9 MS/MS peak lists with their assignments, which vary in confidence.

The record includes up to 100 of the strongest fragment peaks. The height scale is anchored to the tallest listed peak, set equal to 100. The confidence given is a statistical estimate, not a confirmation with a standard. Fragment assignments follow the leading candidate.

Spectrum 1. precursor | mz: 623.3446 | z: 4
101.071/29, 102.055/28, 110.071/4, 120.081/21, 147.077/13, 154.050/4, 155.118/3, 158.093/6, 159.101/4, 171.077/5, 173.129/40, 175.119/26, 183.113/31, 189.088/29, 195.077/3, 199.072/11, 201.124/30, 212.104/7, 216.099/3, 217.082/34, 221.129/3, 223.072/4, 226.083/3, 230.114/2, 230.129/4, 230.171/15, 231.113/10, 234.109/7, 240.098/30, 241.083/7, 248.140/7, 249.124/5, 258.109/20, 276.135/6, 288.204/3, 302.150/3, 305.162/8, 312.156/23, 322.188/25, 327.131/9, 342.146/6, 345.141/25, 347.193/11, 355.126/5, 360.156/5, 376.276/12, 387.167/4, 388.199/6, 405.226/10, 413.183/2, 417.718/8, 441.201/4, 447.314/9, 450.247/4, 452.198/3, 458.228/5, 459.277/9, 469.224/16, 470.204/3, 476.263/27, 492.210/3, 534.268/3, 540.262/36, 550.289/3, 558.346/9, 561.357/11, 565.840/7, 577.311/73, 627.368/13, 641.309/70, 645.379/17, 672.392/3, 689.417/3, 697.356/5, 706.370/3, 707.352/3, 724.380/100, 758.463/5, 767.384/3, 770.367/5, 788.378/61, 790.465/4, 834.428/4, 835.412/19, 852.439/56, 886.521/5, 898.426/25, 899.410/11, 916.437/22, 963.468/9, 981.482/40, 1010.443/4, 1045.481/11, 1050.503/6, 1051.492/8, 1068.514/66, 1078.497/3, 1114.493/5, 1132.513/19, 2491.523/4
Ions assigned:
- 101.071: immonium Q
- 102.055: immonium E
- 645.379: b4
- 230.171: intact tag
- 627.368: b4-H2O
- 376.276: y1
- 561.357: y3
- 447.314: y2
- 459.277: b2
- 558.346: b3
- 758.463: b5
- 886.521: b6
- 790.465: y5
- 689.417: y4
- 672.392: y4-NH3
Suggested sequence: (tmt)-QTVSLQEQNTTLQTQNAK(tmt) 90%
Formula: C99[13C]8H182N28[15N]2O37
Precursor neutral mass: 2489.349 Da
Stretches of unproven order: Q1-T2, E7-Q13

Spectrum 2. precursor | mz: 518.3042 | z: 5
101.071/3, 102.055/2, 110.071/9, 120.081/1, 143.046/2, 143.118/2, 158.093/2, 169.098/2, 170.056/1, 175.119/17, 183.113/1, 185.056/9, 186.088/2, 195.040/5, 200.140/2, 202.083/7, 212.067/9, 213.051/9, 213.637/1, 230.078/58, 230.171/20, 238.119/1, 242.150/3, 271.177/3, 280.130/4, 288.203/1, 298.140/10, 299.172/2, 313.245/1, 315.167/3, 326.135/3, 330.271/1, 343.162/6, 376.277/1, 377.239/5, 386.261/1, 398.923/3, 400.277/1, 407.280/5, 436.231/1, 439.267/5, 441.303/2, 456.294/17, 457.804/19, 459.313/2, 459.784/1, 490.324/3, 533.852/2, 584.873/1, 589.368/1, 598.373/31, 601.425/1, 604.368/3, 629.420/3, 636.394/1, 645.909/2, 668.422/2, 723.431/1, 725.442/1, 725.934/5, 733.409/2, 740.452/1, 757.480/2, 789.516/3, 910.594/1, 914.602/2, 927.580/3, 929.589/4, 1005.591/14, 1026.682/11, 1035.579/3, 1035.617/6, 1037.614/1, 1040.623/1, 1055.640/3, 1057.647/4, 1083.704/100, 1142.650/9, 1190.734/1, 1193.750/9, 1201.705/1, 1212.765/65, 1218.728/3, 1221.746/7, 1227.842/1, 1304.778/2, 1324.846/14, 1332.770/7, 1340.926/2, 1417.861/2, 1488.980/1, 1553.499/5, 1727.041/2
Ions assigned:
- 230.171: intact tag
- 175.119: y1
- 1005.591: y7
- 110.071: immonium H
- 1142.650: y8
- 1332.770: b7
- 377.239: b1
- 490.324: b2
- 604.368: b3
- 101.071: immonium Q
- 1218.728: b6
- 789.516: y5
- 1304.778: a7
- 1727.041: y11
- 158.093: y1-NH3
- 733.409: b4
- 102.055: immonium E
- 1201.705: b6-NH3
- 386.261: y5-H2O++
- 1190.734: a6
- 723.431: b8++
- 120.081: immonium F
- 459.784: y6++
Suggested sequence: (tmt)-FLNEQK(tmt)NLHSEISGK(tmt)R 90%
Formula: C106[13C]12H194N29[15N]3O32
Precursor neutral mass: 2586.485 Da
Stretches of unproven order: I12-K15

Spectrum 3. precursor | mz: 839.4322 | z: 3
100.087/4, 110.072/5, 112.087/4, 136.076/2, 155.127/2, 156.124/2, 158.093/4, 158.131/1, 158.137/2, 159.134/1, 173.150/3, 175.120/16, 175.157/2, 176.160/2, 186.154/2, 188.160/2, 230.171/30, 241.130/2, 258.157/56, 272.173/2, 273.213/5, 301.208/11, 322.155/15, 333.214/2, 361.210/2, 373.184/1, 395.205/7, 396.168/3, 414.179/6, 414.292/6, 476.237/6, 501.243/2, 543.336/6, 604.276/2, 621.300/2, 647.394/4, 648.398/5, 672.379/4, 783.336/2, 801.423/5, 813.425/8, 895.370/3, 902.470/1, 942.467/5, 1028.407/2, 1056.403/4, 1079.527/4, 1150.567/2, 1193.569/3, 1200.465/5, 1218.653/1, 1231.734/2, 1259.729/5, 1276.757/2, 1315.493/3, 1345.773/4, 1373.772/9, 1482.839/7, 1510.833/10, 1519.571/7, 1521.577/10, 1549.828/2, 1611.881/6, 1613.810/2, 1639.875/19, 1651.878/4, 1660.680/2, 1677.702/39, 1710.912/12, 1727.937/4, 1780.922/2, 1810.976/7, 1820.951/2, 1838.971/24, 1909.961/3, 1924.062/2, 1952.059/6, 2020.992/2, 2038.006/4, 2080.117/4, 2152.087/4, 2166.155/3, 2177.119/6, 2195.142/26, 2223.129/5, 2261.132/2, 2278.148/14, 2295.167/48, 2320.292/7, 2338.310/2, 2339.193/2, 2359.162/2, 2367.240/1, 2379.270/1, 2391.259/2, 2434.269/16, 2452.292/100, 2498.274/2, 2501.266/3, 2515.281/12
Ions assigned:
- 258.157: y2-CH4SO
- 230.171: intact tag
- 2195.142: b15
- 1838.971: b12
- 1639.875: b10
- 175.120: y1
- 322.155: y2
- 1710.912: b11
- 301.208: b1
- 1510.833: b9
- 1373.772: b8
- 813.425: y7-CH4SO
- 1810.976: a12
- 1482.839: a9
- 2177.119: b15-H2O
- 1952.059: b13
- 1611.881: a10
- 543.336: b3
- 414.292: b2
- 110.072: immonium H
- 801.423: b5
- 942.467: y8-CH4SO
- 273.213: a1
- 1259.729: b7
- 1079.527: y9-CH4SO
- 2080.117: b14
- 2152.087: y16-CH4SO
- 672.379: b4
- 158.093: y1-NH3
- 1345.773: a8
- 1651.878: y12-CH4SO
- 112.087: immonium R-NH3
- 1193.569: y10-CH4SO
- 1909.961: y14-CH4SO
- 1924.062: a13
- 1780.922: y13-CH4SO
- 501.243: y4-CH4SO
- 1231.734: a7
- 1820.951: b12-H2O
- 373.184: y3-CH4SO
- 902.470: b6
Suggested sequence: (tmt)-ALEEETK(tmt)NHEAQIQDM(ox)R 99%
Formula: C99[13C]8H176N28[15N]2O37S
Precursor neutral mass: 2515.275 Da
Stretches of unproven order: none

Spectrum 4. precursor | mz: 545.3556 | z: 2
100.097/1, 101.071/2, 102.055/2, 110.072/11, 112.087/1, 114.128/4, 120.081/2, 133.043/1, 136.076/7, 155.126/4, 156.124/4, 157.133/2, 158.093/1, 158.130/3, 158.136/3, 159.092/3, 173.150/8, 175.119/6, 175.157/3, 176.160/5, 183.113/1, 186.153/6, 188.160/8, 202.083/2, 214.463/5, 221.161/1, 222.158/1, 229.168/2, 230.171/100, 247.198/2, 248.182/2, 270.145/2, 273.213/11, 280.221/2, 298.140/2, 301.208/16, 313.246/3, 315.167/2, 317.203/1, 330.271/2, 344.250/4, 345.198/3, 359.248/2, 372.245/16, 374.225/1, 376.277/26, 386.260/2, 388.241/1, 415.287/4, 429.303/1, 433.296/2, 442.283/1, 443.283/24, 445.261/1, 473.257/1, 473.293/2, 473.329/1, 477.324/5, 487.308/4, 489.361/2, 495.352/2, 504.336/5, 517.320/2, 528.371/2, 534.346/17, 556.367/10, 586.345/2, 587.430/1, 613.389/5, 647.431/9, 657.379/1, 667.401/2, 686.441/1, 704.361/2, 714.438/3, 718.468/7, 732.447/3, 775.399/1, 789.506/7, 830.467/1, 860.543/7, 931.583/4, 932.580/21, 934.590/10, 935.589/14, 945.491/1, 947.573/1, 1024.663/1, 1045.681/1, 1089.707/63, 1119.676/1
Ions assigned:
- 230.171: intact tag
- 1089.707: parent
- 376.277: y1
- 443.283: b3
- 534.346: y3
- 301.208: b1
- 372.245: b2
- 273.213: a1
- 556.367: b4
- 647.431: y4
- 789.506: y6
- 718.468: y5
- 477.324: y2
- 613.389: b5
- 415.287: a3
- 344.250: a2
- 714.438: b6
- 359.248: y1-NH3
- 517.320: y3-NH3
- 528.371: a4
- 686.441: a6
Suggested sequence: (tmt)-AAALGTK(tmt) 85%
Formula: C43[13C]8H90N10[15N]2O13
Precursor neutral mass: 1088.697 Da
Stretches of unproven order: none

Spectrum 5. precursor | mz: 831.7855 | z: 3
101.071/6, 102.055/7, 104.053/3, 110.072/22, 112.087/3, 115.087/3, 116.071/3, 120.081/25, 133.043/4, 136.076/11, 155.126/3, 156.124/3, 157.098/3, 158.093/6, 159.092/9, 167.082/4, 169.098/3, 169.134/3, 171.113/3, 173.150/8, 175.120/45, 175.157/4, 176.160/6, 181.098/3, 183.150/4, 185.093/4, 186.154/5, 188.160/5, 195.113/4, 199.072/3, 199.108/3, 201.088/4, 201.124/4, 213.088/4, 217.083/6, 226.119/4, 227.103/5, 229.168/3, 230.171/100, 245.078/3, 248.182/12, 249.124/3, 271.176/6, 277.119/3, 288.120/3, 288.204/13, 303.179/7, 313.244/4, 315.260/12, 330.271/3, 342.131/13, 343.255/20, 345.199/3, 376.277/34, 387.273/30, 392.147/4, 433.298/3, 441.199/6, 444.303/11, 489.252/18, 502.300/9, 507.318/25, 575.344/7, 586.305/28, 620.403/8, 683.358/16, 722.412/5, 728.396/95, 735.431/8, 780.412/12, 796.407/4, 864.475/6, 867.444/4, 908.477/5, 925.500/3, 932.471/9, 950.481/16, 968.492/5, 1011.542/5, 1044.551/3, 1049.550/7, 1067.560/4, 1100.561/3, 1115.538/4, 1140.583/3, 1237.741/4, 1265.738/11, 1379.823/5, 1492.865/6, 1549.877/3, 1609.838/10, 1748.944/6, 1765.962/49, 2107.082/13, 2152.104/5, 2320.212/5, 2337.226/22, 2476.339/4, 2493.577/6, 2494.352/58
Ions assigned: no ion series assigned
Suggested sequence: unidentified
Precursor neutral mass: 2492.335 Da

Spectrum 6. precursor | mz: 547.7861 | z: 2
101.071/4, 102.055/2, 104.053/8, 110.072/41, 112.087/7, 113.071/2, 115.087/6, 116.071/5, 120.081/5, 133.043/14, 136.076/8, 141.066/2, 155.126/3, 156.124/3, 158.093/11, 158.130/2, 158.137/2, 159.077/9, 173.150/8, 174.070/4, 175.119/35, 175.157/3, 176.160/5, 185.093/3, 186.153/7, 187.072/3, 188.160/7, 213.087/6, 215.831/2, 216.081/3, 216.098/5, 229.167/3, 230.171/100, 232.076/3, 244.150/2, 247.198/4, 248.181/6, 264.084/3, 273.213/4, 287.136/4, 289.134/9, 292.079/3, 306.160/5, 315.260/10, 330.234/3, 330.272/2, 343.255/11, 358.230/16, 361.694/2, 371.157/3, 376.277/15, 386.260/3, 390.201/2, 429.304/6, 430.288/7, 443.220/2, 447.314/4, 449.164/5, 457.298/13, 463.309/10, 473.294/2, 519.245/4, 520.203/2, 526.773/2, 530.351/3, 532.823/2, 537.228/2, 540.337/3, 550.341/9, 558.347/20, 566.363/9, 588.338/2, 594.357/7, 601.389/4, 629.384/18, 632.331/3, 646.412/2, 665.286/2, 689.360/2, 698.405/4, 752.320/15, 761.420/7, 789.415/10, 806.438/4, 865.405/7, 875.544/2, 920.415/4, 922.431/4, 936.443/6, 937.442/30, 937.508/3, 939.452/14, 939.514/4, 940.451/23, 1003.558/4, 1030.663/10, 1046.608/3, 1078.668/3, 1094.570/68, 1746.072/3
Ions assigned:
- 230.171: intact tag
- 1094.570: parent
- 175.119: y1
- 558.347: b3
- 629.384: b4
- 752.320: y6
- 133.043: immonium C(cam)
- 158.093: y1-NH3
- 343.255: b1
- 315.260: a1
- 789.415: b5
- 289.134: y2-NH3
- 104.053: immonium M
- 430.288: b2
- 112.087: immonium R-NH3
- 761.420: a5
- 449.164: y3-NH3
- 306.160: y2
- 101.071: immonium Q
- 601.389: a4
- 287.136: SQA internal
- 540.337: b3-H2O
- 530.351: a3
- 537.228: y4
- 520.203: y4-NH3
- 665.286: y5
Suggested sequence: (tmt)-LSQAC(cam)MR 85%
Formula: C41[13C]4H80N13[15N]O13S2
Precursor neutral mass: 1093.558 Da
Stretches of unproven order: none

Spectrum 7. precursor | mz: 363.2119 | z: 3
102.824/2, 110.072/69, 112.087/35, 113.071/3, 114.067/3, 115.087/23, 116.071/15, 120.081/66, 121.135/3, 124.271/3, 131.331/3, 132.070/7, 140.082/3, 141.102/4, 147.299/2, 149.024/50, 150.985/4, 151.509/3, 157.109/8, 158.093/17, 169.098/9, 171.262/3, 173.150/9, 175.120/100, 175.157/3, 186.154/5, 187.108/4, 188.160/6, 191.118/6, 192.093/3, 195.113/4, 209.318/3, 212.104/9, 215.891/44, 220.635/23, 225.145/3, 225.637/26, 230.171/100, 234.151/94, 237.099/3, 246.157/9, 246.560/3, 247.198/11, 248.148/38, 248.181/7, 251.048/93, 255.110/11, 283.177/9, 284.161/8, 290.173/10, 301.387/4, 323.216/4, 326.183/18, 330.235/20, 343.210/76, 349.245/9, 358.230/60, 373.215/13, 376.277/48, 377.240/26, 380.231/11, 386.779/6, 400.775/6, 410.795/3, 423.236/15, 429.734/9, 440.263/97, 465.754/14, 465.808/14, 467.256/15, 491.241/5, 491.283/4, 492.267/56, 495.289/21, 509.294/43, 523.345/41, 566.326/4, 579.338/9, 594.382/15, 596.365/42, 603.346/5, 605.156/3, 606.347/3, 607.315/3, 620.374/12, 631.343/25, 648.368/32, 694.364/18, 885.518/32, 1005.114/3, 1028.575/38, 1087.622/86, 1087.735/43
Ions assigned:
- 230.171: intact tag
- 175.120: y1
- 440.263: y4
- 1087.622: parent
- 343.210: y3
- 120.081: immonium F
- 492.267: b2
- 596.365: y5
- 112.087: immonium R-NH3
- 648.368: b3
- 377.240: b1
- 631.343: b3-NH3
- 220.635: y4++
- 694.364: y6-NH3
- 326.183: y3-NH3
- 158.093: y1-NH3
- 423.236: y4-NH3
- 373.215: b4++
- 620.374: a3
- 290.173: y5-NH3++
- 579.338: y5-NH3
- 246.157: y2
- 349.245: a1
- 157.109: y1-H2O
Suggested sequence: (tmt)-FDRPPAR 95%
Formula: C46[13C]4H79N14[15N]O12
Precursor neutral mass: 1086.614 Da
Stretches of unproven order: none

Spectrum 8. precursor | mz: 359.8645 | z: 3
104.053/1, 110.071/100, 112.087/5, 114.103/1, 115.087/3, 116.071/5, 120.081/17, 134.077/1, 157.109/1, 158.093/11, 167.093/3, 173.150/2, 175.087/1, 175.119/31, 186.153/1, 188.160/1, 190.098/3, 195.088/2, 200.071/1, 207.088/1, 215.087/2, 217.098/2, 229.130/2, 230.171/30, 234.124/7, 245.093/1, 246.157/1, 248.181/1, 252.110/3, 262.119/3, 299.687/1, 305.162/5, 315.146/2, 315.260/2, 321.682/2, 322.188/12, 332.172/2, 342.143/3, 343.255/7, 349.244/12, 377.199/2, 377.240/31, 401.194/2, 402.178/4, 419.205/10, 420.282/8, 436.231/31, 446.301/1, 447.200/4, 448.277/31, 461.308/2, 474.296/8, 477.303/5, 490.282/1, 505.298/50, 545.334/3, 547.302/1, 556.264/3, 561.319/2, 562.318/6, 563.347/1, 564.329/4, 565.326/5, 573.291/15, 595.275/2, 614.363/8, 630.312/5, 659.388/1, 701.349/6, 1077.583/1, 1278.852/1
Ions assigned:
- 110.071: immonium H
- 505.298: b3
- 436.231: y3
- 175.119: y1
- 448.277: b2
- 377.240: b1
- 230.171: intact tag
- 120.081: immonium F
- 573.291: y4
- 322.188: y2
- 349.244: a1
- 158.093: y1-NH3
- 419.205: y3-NH3
- 420.282: a2
- 234.124: NF-CO internal
- 701.349: y6
- 112.087: immonium R-NH3
- 477.303: a3
- 630.312: y5
- 305.162: y2-NH3
- 252.110: HN internal
- 556.264: y4-NH3
- 262.119: NF internal
- 167.093: GH-CO internal
- 195.088: GH internal
- 321.682: b4++
- 157.109: y1-H2O
- 1077.583: parent
Suggested sequence: (tmt)-FAGHNFR 95%
Formula: C47[13C]4H73N14[15N]O11
Precursor neutral mass: 1076.572 Da
Stretches of unproven order: none

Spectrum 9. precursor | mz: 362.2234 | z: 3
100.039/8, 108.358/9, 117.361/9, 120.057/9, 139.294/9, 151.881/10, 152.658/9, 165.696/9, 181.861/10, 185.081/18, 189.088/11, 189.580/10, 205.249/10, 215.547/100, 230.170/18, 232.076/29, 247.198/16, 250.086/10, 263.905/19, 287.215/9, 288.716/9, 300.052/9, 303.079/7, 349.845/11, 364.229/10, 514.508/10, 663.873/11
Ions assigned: no ion series assigned
Suggested sequence: unassigned
Precursor neutral mass: 1083.648 Da

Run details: Sample organism: Homo sapiens. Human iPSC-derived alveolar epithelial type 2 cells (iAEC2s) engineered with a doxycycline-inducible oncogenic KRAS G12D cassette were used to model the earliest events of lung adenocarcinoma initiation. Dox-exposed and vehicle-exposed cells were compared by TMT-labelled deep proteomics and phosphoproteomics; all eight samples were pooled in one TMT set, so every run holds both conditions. Digested with trypsin. Spectrometer: Q Exactive HF-X. Note that fragments of known charge are reported as if singly charged.